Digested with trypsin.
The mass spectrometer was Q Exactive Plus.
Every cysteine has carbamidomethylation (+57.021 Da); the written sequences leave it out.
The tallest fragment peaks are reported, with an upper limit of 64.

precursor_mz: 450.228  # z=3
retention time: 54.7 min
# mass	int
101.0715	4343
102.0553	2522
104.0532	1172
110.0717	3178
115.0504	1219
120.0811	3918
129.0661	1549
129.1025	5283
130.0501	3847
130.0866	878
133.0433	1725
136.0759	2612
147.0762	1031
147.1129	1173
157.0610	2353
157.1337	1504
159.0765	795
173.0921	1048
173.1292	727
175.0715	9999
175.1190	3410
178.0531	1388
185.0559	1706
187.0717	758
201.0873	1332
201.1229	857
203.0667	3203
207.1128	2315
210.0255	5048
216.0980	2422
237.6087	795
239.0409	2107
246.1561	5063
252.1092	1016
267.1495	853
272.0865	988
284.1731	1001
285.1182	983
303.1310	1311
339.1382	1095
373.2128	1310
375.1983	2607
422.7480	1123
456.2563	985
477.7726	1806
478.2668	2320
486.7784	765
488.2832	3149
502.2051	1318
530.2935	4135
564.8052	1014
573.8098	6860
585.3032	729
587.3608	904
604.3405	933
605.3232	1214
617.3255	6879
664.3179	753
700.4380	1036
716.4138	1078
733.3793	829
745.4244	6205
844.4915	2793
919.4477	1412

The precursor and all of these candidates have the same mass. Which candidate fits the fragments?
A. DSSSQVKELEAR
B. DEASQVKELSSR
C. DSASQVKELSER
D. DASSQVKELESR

A

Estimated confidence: high
Fragment annotation: immonium Q 101.0715 | immonium E 102.0553 | int. EA-CO 173.0921 | a2 175.0715 | y1 175.1190 | b2-H2O 185.0559 | int. EA 201.0873 | b2 203.0667 | int. SQ 216.0980 | y2 246.1561 | b3-H2O 272.0865 | int. SSQ-H2O 285.1182 | int. SSQ 303.1310 | y6++ 373.2128 | y3 375.1983 | y7++ 422.7480 | y8-H2O++ 477.7726 | y8-NH3++ 478.2668 | y8++ 486.7784 | y4 488.2832 | y9++ 530.2935 | y10-H2O++ 564.8052 | y10++ 573.8098 | y5 617.3255 | y6 745.4244 | y7 844.4915